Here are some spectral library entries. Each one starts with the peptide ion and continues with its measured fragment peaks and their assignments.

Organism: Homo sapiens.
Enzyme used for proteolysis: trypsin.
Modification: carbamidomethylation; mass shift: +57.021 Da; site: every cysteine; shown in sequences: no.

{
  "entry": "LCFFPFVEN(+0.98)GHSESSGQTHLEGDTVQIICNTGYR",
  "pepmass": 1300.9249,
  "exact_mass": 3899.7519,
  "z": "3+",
  "data": [[3333.533, 1.00, "y30"], [3900.785, 0.38, "prec"], [421.193, 0.19, "b3"], [3480.604, 0.18, "y31"], [2746.266, 0.17, "y25"], [3315.521, 0.14, "y30-H2O"], [274.124, 0.14, "b2"], [3627.672, 0.11, "y32"], [2989.336, 0.10], [2861.297, 0.08, "y26"], [1496.702, 0.08], [3089.406, 0.08, "y28"], [1625.767, 0.07, "y14"], [1324.675, 0.07, "y11"], [330.183, 0.06], [3236.475, 0.06, "y29"], [2992.335, 0.05], [540.266, 0.05, "a4"], [770.332, 0.05, "y6"], [2972.335, 0.05, "y27-H2O"], [1125.553, 0.04], [883.415, 0.04, "y7"], [2551.196, 0.03], [1124.560, 0.03, "y9"], [568.262, 0.03, "b4"], [2162.964, 0.03], [3884.806, 0.03], [1875.919, 0.03, "y16"], [996.502, 0.03, "y8"], [3787.689, 0.03, "y33"], [455.177, 0.02, "CFF internal"], [1837.815, 0.02], [2905.296, 0.02, "b26"], [2405.074, 0.02, "b21"], [3018.372, 0.02, "b27"], [1295.592, 0.02], [3881.671, 0.02], [3130.454, 0.02], [204.088, 0.02], [2553.152, 0.02], [1302.634, 0.02], [1738.863, 0.02, "y15"], [2465.133, 0.02, "y22"], [1289.598, 0.02], [2689.254, 0.02, "y24"], [1223.630, 0.02, "y10"], [1739.844, 0.02], [1155.535, 0.02, "b9"], [911.455, 0.01, "b7"], [1349.609, 0.01, "b11"], [588.272, 0.01, "PFVEN(+0.98) internal"], [246.129, 0.01, "a2"], [366.142, 0.01], [2337.110, 0.01], [1498.725, 0.01], [3218.484, 0.01, "y29-H2O"], [175.120, 0.01, "y1"], [1814.302, 0.01], [2843.282, 0.01, "y26-H2O"], [257.097, 0.01], [2009.865, 0.01], [1627.802, 0.01], [812.382, 0.01, "b6"], [1125.037, 0.01, "y20 2+"]]
}
Probability correct: 98%

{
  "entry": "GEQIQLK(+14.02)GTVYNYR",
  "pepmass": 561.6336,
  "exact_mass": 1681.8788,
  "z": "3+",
  "data": [[1496.829, 1.00, "y12"], [1368.771, 0.98, "y11"], [1255.686, 0.80, "y10"], [1479.805, 0.70, "y12-NH3"], [872.431, 0.39, "y7"], [1014.543, 0.39, "y8"], [159.077, 0.37, "a2"], [1127.626, 0.36, "y9"], [1478.820, 0.35, "y12-H2O"], [1238.664, 0.35, "y10-NH3"], [615.292, 0.33, "y4"], [187.072, 0.26, "b2"], [141.067, 0.23], [315.132, 0.15, "b3"], [143.119, 0.15], [714.362, 0.12, "y5"], [619.341, 0.10, "y10-H2O 2+"], [452.227, 0.09, "y3"], [739.914, 0.08, "y12-H2O 2+"], [1457.769, 0.08], [1461.788, 0.08], [242.151, 0.07, "QI internal"], [214.156, 0.06, "QI-CO internal"], [175.120, 0.06, "y1"], [1344.688, 0.05], [197.130, 0.05], [353.183, 0.05], [815.405, 0.05, "y6"], [412.222, 0.04], [1350.765, 0.04, "y11-H2O"], [370.211, 0.03, "QIQ internal"], [1454.685, 0.03], [1461.805, 0.03], [1110.602, 0.03, "y9-NH3"], [359.195, 0.03], [430.232, 0.03], [1631.840, 0.03], [1220.652, 0.03], [240.100, 0.03, "EQ-H2O internal"], [1664.881, 0.03], [297.122, 0.03, "b3-H2O"], [304.189, 0.03], [544.288, 0.02], [288.206, 0.02], [766.449, 0.02], [173.093, 0.02], [256.203, 0.02, "LK(+14.02) internal"], [196.146, 0.02], [204.100, 0.02], [258.146, 0.02, "GTV internal"], [338.185, 0.02, "y2"], [225.124, 0.02], [589.331, 0.02], [591.320, 0.02], [227.176, 0.02], [428.213, 0.02, "b4"], [286.140, 0.02], [321.158, 0.02, "y2-NH3"], [341.181, 0.02], [170.046, 0.02], [969.536, 0.02, "b9"], [258.112, 0.02, "EQ internal"], [555.312, 0.02, "y9-H2O 2+"], [352.199, 0.01]]
}
Probability correct: 90%

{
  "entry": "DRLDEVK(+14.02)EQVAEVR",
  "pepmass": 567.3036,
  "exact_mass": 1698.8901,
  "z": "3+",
  "data": [[1699.903, 1.00, "prec"], [1584.877, 0.09, "y13"], [849.392, 0.07], [1071.625, 0.07, "y9"], [1426.725, 0.06, "b12"], [274.189, 0.06, "y2"], [143.119, 0.05], [629.291, 0.05, "b5"], [500.258, 0.03, "b8 2+"], [830.445, 0.03, "y7"], [728.364, 0.03, "b6"], [714.878, 0.03, "y12 2+"], [1681.892, 0.02], [1127.566, 0.02, "b9"], [1200.665, 0.02, "y10"], [175.120, 0.02, "y1"], [1297.679, 0.02, "b11"], [561.967, 0.02], [701.389, 0.02, "y6"], [597.287, 0.02], [549.277, 0.01], [1226.641, 0.01, "b10"], [486.773, 0.01, "y8 2+"], [474.269, 0.01, "y4"], [573.340, 0.01, "y5"], [847.442, 0.01]]
}
Probability correct: 90%

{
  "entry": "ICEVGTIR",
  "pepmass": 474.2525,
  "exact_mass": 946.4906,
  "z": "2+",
  "data": [[834.418, 1.00, "y7"], [674.387, 0.98, "y6"], [545.343, 0.46, "y5"], [446.274, 0.32, "y4"], [274.123, 0.15, "b2"], [947.515, 0.12], [290.082, 0.11, "CE internal"], [656.373, 0.09, "y6-H2O"], [175.120, 0.09, "y1"], [246.128, 0.07, "a2"], [816.407, 0.07, "y7-H2O"], [257.097, 0.07], [403.167, 0.07, "b3"], [262.088, 0.04, "CE-CO internal"], [157.134, 0.04], [312.157, 0.04], [389.154, 0.04, "CEV internal"], [183.113, 0.03], [817.396, 0.03, "y7-NH3"], [288.205, 0.02, "y2"], [389.253, 0.02, "y3"], [620.330, 0.02], [373.212, 0.02], [406.195, 0.02], [429.244, 0.02, "y4-NH3"], [299.139, 0.02], [240.099, 0.01], [147.114, 0.01], [590.359, 0.01], [271.178, 0.01, "y2-NH3"], [187.146, 0.01], [199.073, 0.01], [399.703, 0.01], [718.379, 0.01], [158.094, 0.01, "y1-NH3"]]
}
Probability correct: 99%

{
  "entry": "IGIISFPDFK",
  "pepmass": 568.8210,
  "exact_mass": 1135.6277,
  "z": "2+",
  "data": [[171.149, 1.00], [154.122, 0.59], [350.232, 0.54], [368.242, 0.43], [341.242, 0.35], [506.258, 0.28, "y4"], [323.232, 0.23], [740.362, 0.23, "y6"], [346.234, 0.20], [853.441, 0.19, "y7"], [398.299, 0.15], [1023.553, 0.14, "y9"], [327.226, 0.14], [294.180, 0.12, "y2"], [809.383, 0.10], [550.342, 0.10], [363.262, 0.09], [329.211, 0.09], [361.248, 0.08], [309.216, 0.08], [674.380, 0.07], [322.186, 0.07], [365.241, 0.07], [383.253, 0.06], [284.196, 0.06, "b3"], [653.329, 0.06, "y5"], [808.394, 0.06], [199.180, 0.06], [305.220, 0.06], [251.066, 0.06], [382.268, 0.06], [787.464, 0.04], [153.138, 0.04], [213.086, 0.03], [170.117, 0.03], [693.363, 0.03], [171.112, 0.03, "b2"], [397.268, 0.03], [172.132, 0.03], [157.133, 0.03], [240.157, 0.02], [147.112, 0.02, "y1"], [175.118, 0.02], [488.249, 0.02, "y4-H2O"], [527.315, 0.02], [257.185, 0.02], [213.159, 0.02], [209.080, 0.02], [143.117, 0.02, "a2"], [227.174, 0.02], [229.118, 0.02], [1009.094, 0.01], [944.852, 0.01], [545.236, 0.01], [755.031, 0.01], [187.143, 0.01], [511.268, 0.01], [239.175, 0.01], [191.070, 0.01]]
}
Probability correct: 99%